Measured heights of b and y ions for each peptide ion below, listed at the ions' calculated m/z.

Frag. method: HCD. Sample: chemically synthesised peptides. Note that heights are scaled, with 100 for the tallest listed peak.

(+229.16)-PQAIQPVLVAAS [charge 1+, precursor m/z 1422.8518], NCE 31
455.282 15 b2
526.319 38 b3
639.403 52 b4
767.461 100 b5
864.514 5 b6
963.582 22 b7
1076.667 28 b8
1175.735 24 b9
1246.772 15 b10
1317.809 11 b11

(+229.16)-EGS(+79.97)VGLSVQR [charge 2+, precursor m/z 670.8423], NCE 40
175.119 100 y1
303.178 19 y2
359.213 43 b1
402.246 10 y3
416.234 20 b2
489.278 18 y4
659.383 40 y6
739.323 10 b5
758.452 22 y7
852.407 2 b6

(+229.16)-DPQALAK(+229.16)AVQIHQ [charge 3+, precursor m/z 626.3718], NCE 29
147.076 27 y1
284.135 100 y2
345.197 47 b1
397.219 16 y3
525.278 8 y4
526.824 2 y7^2
562.343 4 y8^2
570.308 4 b3
591.866 29 b7^2
618.885 3 y9^2
624.346 3 y5
627.385 39 b8^2
641.346 10 b4
654.404 1 y10^2
676.919 43 b9^2
695.383 4 y6
740.948 100 b10^2
754.430 3 b5
766.959 19 y12^2
797.490 96 b11^2
825.467 2 b6
866.020 12 b12^2

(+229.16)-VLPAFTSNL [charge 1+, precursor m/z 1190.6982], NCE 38
246.145 2 y2
329.239 100 b1
442.323 69 b2
539.375 6 b3
610.413 17 b4
749.383 4 y7
757.481 7 b5
858.529 3 b6
945.561 1 b7